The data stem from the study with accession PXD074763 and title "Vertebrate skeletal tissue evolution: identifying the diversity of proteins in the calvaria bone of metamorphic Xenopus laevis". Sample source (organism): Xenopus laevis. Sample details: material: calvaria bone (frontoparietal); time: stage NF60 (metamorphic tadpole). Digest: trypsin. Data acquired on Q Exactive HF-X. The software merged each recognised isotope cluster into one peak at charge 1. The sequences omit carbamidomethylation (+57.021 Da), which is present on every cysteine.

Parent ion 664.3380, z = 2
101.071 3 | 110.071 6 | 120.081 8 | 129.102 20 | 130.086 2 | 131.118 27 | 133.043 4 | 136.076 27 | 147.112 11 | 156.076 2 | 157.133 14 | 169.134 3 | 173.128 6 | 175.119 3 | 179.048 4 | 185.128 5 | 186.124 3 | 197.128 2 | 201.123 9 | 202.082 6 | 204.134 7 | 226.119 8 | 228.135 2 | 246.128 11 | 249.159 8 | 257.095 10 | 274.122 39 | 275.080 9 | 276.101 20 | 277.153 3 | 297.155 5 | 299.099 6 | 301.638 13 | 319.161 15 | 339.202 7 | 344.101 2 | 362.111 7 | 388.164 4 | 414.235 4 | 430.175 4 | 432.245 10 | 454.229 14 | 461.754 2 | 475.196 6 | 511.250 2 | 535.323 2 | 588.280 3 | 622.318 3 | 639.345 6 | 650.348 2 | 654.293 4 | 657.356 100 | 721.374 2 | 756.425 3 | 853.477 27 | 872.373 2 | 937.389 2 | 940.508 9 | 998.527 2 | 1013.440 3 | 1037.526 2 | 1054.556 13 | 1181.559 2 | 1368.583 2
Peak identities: y(1) +K = 147.112 | y(2) +G = 204.134 | y(3) +N(deam) = 319.161 | y(4) +L = 432.245 | y(6) +PQ = 657.356 | y(7) +V = 756.425 | y(8) +P = 853.477 | y(9) +S = 940.508 | y(10) +N = 1054.556 | b(2) +LC = 274.122 | b(3) +N = 388.164 | b(4) +S = 475.196 | b(11) = 1181.559 | y(1)-H2O = 129.102 | y(1)-NH3 = 130.086 | y(2)-H2O = 186.124 | y(4)-H2O = 414.235 | y(9)-H2O(2+) = 461.754 | y(10)-NH3 = 1037.526 | b(6)-NH3 = 654.293 | a(2) = 246.128 | int PV-CO = 169.134 | int PV = 197.128 | int NS = 202.082 | int PQ = 226.119 | int CN = 275.080 | int PQL = 339.202 | int CNS-H2O = 344.101 | int CNS = 362.111 | int PQLN(deam) = 454.229 | int PQLN(deam)G = 511.250 | int PVPQL = 535.323 | int PVPQLN(deam) = 650.348 | imm Q = 101.071 | imm C(cam) = 133.043
Candidate sequences:
#1 LCNSPVPQLN(deam)GK | 0.99
Mods: deamidation on N10 | Molecular formula: C56H94N16O19S | Precursor mass error: +0.9 ppm | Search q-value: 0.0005 | Neutral mass: 1326.661 Da